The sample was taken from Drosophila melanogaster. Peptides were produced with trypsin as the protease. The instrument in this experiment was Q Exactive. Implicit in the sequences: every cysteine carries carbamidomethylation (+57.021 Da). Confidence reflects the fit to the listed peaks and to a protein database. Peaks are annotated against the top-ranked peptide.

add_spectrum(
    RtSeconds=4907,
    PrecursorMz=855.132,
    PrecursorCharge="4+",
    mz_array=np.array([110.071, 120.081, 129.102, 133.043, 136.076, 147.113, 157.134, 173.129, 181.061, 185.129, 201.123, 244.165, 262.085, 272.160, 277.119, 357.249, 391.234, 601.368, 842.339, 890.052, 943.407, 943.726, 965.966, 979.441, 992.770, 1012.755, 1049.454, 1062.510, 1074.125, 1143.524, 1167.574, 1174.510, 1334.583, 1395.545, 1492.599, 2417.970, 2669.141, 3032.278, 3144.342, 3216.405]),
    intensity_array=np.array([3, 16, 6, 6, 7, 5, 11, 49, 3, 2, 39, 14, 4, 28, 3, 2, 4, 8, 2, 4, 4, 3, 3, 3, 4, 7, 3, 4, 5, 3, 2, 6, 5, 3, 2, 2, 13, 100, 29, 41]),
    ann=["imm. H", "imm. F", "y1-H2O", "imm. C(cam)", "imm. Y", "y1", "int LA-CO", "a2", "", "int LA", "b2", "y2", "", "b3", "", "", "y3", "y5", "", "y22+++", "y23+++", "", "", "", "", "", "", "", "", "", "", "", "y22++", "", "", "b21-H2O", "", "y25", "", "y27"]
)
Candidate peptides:
#1 SLAIGFCPSHDGGYFMYDCQEKDHPLFPK picked at isotope +1, 65%
#2 SLAIGFCPSHDGGYFMYDCQ[+0.9840]EKDHPLFPK, 20%
From protein: MIP05510p (CG12973, Q9VP43) | Position in protein: 1649-1677 | Organism: Drosophila melanogaster | Observed mass: 3416.499 Da (M+1 peak)